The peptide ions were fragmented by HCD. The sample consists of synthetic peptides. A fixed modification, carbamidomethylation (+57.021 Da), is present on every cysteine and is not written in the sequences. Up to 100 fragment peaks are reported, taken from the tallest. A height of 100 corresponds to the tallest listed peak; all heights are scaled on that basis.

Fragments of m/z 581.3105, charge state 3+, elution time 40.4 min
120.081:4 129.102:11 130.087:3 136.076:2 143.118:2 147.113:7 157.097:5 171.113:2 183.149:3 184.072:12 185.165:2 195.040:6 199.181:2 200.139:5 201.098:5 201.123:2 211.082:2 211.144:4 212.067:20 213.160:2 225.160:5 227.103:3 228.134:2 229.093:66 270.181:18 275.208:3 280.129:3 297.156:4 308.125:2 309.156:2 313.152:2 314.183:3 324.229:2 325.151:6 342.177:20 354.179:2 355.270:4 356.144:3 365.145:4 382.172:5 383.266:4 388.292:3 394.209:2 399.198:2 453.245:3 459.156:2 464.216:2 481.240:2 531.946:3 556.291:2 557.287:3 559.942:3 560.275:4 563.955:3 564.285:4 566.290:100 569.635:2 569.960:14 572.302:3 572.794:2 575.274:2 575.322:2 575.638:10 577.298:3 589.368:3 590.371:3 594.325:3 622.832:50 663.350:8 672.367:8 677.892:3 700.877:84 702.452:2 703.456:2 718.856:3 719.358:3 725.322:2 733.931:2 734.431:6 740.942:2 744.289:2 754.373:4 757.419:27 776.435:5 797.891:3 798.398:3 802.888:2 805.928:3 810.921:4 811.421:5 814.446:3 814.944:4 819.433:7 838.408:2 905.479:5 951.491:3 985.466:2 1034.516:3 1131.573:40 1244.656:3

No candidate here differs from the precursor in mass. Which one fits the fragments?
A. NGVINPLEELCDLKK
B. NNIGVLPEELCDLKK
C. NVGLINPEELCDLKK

B, sequence NNIGVLPEELCDLKK. A count of matched b and y ions gives 12 for A, 19 for B and 12 for C.

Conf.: almost certain
Marked peaks:
y1-H2O	129.102
y1-NH3	130.087
internal-IG-CO	143.118
y1	147.113
internal-GV	157.097
internal-IG	171.113
internal-LP-CO	183.149
internal-VL-CO	185.165
internal-NI-CO	200.139
a2	201.098
b2-H2O	211.082
internal-LP	211.144
b2-NH3	212.067
internal-VL	213.160
internal-PE	227.103
internal-NI	228.134
b2	229.093
internal-IGV	270.181
y2	275.208
a3	314.183
b3-NH3	325.151
b3	342.177
internal-PEE	356.144
b4-NH3	382.172
internal-IGVL	383.266
y3	388.292
b4	399.198
y7++	453.245
b5-NH3	481.240
y9-H2O++	557.287
y9++	566.290
prec-NH3+++	575.638
b6-NH3	594.325
y10++	622.832
y5	663.350
y11++	672.367
y12++	700.877
internal-PEELCD	744.289
y13++	757.419
y6	776.435
y14-NH3++	805.928
y14++	814.446
y14++ iso1	814.944
b8-H2O	819.433
y7	905.479
y8	1034.516
y9	1131.573
y10	1244.656